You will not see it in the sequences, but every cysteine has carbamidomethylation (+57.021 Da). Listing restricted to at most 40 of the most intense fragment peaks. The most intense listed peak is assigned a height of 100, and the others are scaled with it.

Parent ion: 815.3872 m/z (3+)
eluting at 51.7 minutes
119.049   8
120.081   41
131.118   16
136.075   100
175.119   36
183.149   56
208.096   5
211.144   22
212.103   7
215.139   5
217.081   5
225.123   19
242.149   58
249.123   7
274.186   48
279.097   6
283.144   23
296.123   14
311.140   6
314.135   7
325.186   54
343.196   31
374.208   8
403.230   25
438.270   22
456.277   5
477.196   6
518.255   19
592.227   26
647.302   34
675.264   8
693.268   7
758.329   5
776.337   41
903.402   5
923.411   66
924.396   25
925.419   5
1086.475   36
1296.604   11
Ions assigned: 175.12 is y1 +R, 274.19 is y2 +V, 403.23 is y3 +E, 518.26 is y4 +D, 647.30 is y5 +E, 776.34 is y6 +E, 923.41 is y7 +F, 1086.48 is y8 +Y, 1296.60 is y10 +PL, 242.15 is b2 +IQ, 343.20 is b3 +T, 456.28 is b4 +L, 758.33 is y6-H2O, 225.12 is b2-NH3, 325.19 is b3-H2O, 438.27 is b4-H2O, 183.15 is internal LP-CO, 211.14 is internal LP, 215.14 is internal TL, 217.08 is internal SE, 279.10 is internal YD, 283.14 is internal YF-CO, 296.12 is internal PSE-H2O, 311.14 is internal YF, 314.14 is internal PSE, 374.21 is internal PLY, 477.20 is internal PSEY, 592.23 is internal PSEYD, 693.27 is internal PSEYDT, 120.08 is Imm-F, 136.08 is Imm-Y
Best match: IQTLPSEYDTPLYFEEDEVR, probability 99%
Mods: none; Theoretical neutral mass: 2443.1431 Da; Precursor mass error: -1.4 ppm; Intensity explained: 91%; Observed mass: 2443.140 Da; Stretches of unproven order: I1-Q2, P5-T10, P11-L12

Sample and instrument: The material is from Homo sapiens. The technique used to fragment the peptides was HCD.